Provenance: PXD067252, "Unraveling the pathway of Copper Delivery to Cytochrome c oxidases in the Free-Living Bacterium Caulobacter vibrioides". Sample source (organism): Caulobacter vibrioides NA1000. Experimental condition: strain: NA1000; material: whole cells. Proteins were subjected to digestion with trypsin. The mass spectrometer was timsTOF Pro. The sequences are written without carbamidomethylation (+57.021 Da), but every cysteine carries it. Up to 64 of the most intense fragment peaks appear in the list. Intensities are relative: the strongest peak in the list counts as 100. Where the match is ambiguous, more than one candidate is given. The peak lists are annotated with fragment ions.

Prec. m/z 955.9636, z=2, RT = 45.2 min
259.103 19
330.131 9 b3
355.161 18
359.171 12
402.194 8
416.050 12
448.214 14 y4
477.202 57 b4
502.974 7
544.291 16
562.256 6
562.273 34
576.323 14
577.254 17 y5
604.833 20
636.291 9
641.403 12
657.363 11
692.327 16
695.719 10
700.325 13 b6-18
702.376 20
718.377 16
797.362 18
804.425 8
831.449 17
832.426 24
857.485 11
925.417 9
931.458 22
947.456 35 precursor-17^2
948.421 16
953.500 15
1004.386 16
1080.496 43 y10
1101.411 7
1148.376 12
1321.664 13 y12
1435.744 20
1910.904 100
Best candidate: AEEFLQLGVEAFETGDR - probable
Mods: none
Molecular formula: C84H127N21O30
Calculated mass: 1909.9058 Da
Error: +3.6 ppm
Intensity explained: 27%
Cleavages seen: 6 of 16
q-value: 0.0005
Protein match: ATP phosphoribosyltransferase regulatory subunit (CCNA_03627, A0A0H3CDV1)
Location: 112-128
Protein's organism: Caulobacter vibrioides